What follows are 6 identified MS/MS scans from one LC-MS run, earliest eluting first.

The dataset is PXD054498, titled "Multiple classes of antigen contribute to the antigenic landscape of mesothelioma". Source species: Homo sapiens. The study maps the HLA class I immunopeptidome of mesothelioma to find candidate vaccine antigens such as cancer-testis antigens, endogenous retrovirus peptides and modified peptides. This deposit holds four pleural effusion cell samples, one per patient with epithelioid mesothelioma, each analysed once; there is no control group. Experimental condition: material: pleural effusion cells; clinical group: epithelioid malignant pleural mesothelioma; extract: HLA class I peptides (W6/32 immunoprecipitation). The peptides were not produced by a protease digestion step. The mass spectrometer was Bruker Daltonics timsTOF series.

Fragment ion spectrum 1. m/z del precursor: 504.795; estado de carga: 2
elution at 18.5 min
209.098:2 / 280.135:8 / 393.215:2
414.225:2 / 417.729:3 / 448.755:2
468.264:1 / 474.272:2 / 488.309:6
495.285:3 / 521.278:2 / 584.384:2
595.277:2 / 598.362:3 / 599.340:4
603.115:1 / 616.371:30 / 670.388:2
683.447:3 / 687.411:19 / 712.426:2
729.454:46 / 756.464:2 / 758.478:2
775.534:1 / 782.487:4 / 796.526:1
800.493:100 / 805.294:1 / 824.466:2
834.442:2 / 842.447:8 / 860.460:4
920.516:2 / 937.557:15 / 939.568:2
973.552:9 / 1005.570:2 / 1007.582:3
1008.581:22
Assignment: AHAIQTVRL
Estimated confidence: firm, 98%
Next best: none in contention
Annotation:
209.098  b2+
280.135  b3+
393.215  b4+
414.225  int(AIQT)
488.309  y4+
521.278  b5+
598.362  y5-H2O+
599.340  y5-NH3+
616.371  y5+
712.426  y6-NH3+
729.454  y6+
782.487  y7-H2O+
800.493  y7+
860.460  b8-NH3+
920.516  y8-NH3+
937.557  y8+
1008.581  precursor+

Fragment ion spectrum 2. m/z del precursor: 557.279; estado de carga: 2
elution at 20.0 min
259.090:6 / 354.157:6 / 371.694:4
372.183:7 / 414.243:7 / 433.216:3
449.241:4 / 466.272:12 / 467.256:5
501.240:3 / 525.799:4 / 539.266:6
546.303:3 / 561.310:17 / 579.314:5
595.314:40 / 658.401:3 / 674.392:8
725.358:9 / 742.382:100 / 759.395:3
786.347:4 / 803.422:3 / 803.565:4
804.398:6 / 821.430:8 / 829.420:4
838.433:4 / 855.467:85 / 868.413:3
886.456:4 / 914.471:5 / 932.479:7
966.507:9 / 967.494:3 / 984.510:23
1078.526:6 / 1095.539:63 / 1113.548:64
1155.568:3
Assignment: EELFERKY
Estimated confidence: firm, 99%
Next best: none in contention
Annotation:
259.090  b2+
354.157  b3-H2O+
371.694  y5++
414.243  int(ERK)
433.216  int(FER)
449.241  y3-NH3+
466.272  y3+
546.303  int(LFER)
561.310  int(FERK)
595.314  y4+
725.358  y5-NH3+
742.382  y5+
838.433  y6-NH3+
855.467  y6+
914.471  b7-H2O+
932.479  b7+
966.507  y7-H2O+
967.494  y7-NH3+
984.510  y7+
1113.548  precursor+

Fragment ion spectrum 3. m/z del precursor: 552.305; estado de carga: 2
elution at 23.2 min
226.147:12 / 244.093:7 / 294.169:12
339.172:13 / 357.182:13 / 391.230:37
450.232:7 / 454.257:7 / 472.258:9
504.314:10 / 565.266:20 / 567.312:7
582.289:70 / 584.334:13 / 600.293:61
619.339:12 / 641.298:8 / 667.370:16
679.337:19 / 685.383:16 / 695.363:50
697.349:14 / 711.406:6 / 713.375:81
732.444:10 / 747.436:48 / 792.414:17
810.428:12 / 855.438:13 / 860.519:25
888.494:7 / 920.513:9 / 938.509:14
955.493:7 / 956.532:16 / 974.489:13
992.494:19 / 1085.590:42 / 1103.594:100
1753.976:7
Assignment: ENIKDIPKF
Estimated confidence: firm, 99%
Next best: none in contention
Annotation:
244.093  b2+
391.230  y3+
454.257  int(KDIP)
504.314  y4+
582.289  b5-H2O+
600.293  b5+
619.339  y5+
685.383  a6+
695.363  b6-H2O+
713.375  b6+
747.436  y6+
792.414  b7-H2O+
810.428  b7+
860.519  y7+
920.513  b8-H2O+
1103.594  precursor+

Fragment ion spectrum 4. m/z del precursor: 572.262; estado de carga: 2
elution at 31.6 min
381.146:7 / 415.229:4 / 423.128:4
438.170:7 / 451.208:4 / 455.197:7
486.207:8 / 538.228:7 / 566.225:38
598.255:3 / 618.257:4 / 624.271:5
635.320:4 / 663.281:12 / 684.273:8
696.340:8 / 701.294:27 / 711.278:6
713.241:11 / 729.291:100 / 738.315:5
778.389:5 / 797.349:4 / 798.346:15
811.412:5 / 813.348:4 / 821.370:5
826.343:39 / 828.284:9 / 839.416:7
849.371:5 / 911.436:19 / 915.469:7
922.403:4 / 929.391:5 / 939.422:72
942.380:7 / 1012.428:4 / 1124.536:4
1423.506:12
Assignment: DQHGQYPIW
Estimated confidence: firm, 99%
Next best: none in contention
Annotation:
381.146  b3+
415.229  y3+
438.170  b4+
486.207  int(HGQY)
538.228  a5+
566.225  b5+
701.294  a6+
711.278  b6-H2O+
729.291  b6+
798.346  a7+
826.343  b7+
911.436  a8+
922.403  b8-NH3+
939.422  b8+

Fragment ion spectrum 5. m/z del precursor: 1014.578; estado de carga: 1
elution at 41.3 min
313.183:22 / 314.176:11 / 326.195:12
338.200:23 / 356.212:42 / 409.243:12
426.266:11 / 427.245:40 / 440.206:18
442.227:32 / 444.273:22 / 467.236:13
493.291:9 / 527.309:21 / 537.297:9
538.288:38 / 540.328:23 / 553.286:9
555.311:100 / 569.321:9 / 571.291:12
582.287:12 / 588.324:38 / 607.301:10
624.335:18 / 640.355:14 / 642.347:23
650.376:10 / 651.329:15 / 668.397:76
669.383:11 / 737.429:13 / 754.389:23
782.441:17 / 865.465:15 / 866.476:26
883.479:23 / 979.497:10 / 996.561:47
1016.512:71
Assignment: EIIAQINTL
Estimated confidence: firm, 99%
Next best: none in contention
Annotation:
313.183  int(IAQ)
356.212  b3+
409.243  b4-H2O+
426.266  int(IIAQ)
427.245  b4+
527.309  a5+
537.297  b5-H2O+
538.288  b5-NH3+
555.311  b5+
571.291  y5-NH3+
588.324  y5+
642.347  y6-NH3+
650.376  b6-H2O+
668.397  b6+
782.441  b7+
865.465  b8-H2O+
866.476  b8-NH3+
883.479  b8+
996.561  precursor-H2O+

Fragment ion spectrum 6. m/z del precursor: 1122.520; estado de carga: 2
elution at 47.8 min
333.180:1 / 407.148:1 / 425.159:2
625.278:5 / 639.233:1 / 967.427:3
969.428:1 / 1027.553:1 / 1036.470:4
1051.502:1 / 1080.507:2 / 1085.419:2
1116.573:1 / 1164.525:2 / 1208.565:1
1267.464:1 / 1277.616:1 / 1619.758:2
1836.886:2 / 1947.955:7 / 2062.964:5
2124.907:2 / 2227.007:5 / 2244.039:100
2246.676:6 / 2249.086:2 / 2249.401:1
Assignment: FGKWSTDDVQINDISLQDY
Estimated confidence: good, 90%
Next best: none in contention
Annotation:
333.180  b3+
407.148  y3-H2O+
425.159  y3+
625.278  y5+
967.427  y8+
1036.470  b9+
1080.507  y9+
1164.525  b10+
1208.565  y10+
1277.616  b11+
1619.758  b14+
1947.955  b17+
2062.964  b18+
2244.039  precursor+